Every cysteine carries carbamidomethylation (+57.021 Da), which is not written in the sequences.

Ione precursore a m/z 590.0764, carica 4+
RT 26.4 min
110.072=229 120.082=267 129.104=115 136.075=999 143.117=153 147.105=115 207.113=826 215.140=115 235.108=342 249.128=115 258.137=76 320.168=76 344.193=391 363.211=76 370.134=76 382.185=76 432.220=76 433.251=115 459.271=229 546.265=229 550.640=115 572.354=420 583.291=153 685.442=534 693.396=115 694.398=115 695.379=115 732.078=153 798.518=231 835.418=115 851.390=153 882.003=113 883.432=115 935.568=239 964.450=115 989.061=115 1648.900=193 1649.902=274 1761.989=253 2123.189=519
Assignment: YAFTIIPKEEETHIILVGQR (0.90)
Modifications: none; Monoisotopic mass: 2356.2791 Da; Mass error: -1.1 ppm; Bond coverage: 9 of 19; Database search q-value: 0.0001; Order taken from the database: F3-I5, P7-T12, V17-R20
What each peak is:
110.072=229(imm(H)) 120.082=267(imm(F)) 129.104=115(?) 136.075=999(imm(Y)) 143.117=153(?) 147.105=115(?) 207.113=826(a2) 215.140=115(int TI) 235.108=342(b2) 249.128=115(?) 258.137=76(?) 320.168=76(?) 344.193=391(?) 363.211=76(?) 370.134=76(?) 382.185=76(?) 432.220=76(?) 433.251=115(?) 459.271=229(y4) 546.265=229(?) 550.640=115(?) 572.354=420(y5) 583.291=153(?) 685.442=534(y6) 693.396=115(?) 694.398=115(?) 695.379=115(?) 732.078=153(y19^3) 798.518=231(y7) 835.418=115(?) 851.390=153(?) 882.003=113(?) 883.432=115(?) 935.568=239(y8) 964.450=115(?) 989.061=115(?) 1648.900=193(y14) 1649.902=274(y14+i) 1761.989=253(y15) 2123.189=519(y18)

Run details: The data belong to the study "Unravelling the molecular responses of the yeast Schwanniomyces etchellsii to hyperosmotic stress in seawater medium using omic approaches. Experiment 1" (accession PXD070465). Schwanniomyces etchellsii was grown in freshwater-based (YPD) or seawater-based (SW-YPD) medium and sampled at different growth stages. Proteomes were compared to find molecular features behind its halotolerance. Sample conditions: organism: Schwanniomyces etchellsii; strain: CECT 11406; material: yeast cells. Proteolytic enzyme: trypsin. Data acquired on TripleTOF 6600+.